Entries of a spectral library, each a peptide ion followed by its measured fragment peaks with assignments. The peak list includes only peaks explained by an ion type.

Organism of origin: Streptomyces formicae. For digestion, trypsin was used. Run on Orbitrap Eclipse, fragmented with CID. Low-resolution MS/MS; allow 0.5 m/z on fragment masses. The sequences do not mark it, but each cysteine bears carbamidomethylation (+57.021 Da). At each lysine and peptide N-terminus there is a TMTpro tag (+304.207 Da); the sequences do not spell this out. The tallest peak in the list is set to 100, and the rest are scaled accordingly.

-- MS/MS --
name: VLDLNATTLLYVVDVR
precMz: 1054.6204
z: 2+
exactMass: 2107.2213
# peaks
404.3 31 [b1]
517.3 18 [b2]
632.3 77 [b3]
745.5 20 [b4]
750.5 16 [y6]
859.5 20 [b5]
863.5 21 [y7]
930.5 22 [b6]
1077.6 12 [y9]
1178.6 22 [y10]
1227.7 16 [b9-H2O]
1245.7 20 [b9]
1249.7 19 [y11]
1358.8 36 [b10]
1359.7 12 [b10 M+1]
1363.7 37 [y12]
1364.7 18 [y12 M+1]
1476.8 100 [y13]
1477.8 46 [y13 M+1]
1521.8 23 [b11]
1591.8 36 [y14]
1592.8 14 [y14 M+1]
1620.9 12 [b12]
1704.9 69 [y15]
1705.9 38 [y15 M+1]
1835.0 65 [b14]
1836.0 32 [b14 M+1]
Confidence: confident

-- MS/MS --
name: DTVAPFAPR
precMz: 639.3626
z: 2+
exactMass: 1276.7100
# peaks
255.1 13 [y2-NH3]
420.2 61 [b1]
521.3 14 [b2]
587.3 27 [y5]
620.3 25 [b3]
630.3 32 [precursor-H2O++]
658.3 18 [y6]
691.4 56 [b4]
757.4 12 [y7]
858.4 100 [y8]
859.5 15 [y8 M+1]
935.4 16 [b6]
1006.5 47 [b7]
Confidence: confident

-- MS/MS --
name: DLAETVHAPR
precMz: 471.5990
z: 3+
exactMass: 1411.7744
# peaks
240.6 34 [y4++]
272.1 13 [y2]
290.1 11 [y5++]
340.6 27 [y6++]
343.2 47 [y3]
408.6 32 [b5-H2O++]
417.7 13 [b5++]
420.3 18 [b1]
440.6 63 [y8++]
458.2 26 [b6-H2O++]
465.6 87 [precursor-H2O+++]
480.2 100 [y4]
481.1 17 [y4 M+1]
497.3 13 [y9++]
533.3 18 [b2]
535.8 33 [b7++]
571.5 29 [b8++]
579.3 17 [y5]
604.3 26 [b3]
680.4 16 [y6]
733.3 33 [b4]
816.5 17 [b5-H2O]
834.4 19 [b5]
915.5 10 [b6-H2O]
933.5 18 [b6]
Confidence: confident

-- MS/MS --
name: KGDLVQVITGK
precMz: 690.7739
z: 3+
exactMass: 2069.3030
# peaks
455.2 17 [b3++]
508.3 42 [y2]
561.4 62 [b5++]
609.4 56 [y3]
625.3 100 [b6++]
675.0 77 [b7++]
684.9 21 [precursor-H2O+++]
722.5 65 [y4]
731.7 38 [b8++]
782.0 23 [b9++]
801.5 15 [b10-H2O++]
810.9 9 [b10++]
821.5 22 [y5]
949.6 29 [y6]
Confidence: confident